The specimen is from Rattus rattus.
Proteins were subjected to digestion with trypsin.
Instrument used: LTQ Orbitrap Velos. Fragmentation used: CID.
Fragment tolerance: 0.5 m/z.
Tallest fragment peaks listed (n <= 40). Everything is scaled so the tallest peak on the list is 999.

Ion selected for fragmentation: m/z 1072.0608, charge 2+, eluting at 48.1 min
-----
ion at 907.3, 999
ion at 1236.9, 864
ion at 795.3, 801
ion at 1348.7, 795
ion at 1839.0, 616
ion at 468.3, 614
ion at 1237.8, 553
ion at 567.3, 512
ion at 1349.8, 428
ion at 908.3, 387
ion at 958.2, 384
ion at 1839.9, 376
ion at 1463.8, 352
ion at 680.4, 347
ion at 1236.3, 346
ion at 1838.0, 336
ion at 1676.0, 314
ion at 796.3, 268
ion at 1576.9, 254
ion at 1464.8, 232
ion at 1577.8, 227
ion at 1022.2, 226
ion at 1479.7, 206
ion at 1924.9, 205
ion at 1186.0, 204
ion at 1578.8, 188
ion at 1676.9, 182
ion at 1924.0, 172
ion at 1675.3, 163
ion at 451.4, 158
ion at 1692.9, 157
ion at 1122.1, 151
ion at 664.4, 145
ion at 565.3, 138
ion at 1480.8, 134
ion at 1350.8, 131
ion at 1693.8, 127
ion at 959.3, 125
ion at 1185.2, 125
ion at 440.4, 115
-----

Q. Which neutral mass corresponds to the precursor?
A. Using (m/z − 1.00728) × 2, the mass is 2142.107 Da.

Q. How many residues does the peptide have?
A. 13 residues in total.

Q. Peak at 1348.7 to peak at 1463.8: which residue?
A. Gap of 115.1 observed, consistent with residue mass 115.0 for aspartate (D).

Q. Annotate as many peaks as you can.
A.
* 451.4 = y1 +K(itraq8)
* 565.3 = y2 +N
* 664.4 = y3 +V
* 907.3 = y6 +GGE
* 1348.7 = y9 +YYD
* 1463.8 = y10 +D
* 1576.9 = y11 +I
* 1676.0 = y12 +V
* 468.3 = b1 +(itraq8)-Y
* 567.3 = b2 +V
* 680.4 = b3 +I
* 795.3 = b4 +D
* 1236.9 = b7 +YYD
* 1479.7 = b10 +GGE
* 1692.9 = b12 +VN
* 440.4 = a1
* 796.3 = b4 isotope
* 908.3 = y6 isotope
* 1237.8 = b7 isotope
* 1349.8 = y9 isotope
* 1464.8 = y10 isotope
* 1480.8 = b10 isotope
* 1577.8 = y11 isotope
* 1676.9 = y12 isotope
* 1693.8 = b12 isotope

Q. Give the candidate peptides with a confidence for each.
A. (itraq8)-YVIDYYDGGEVNK(itraq8) [firm, 99%]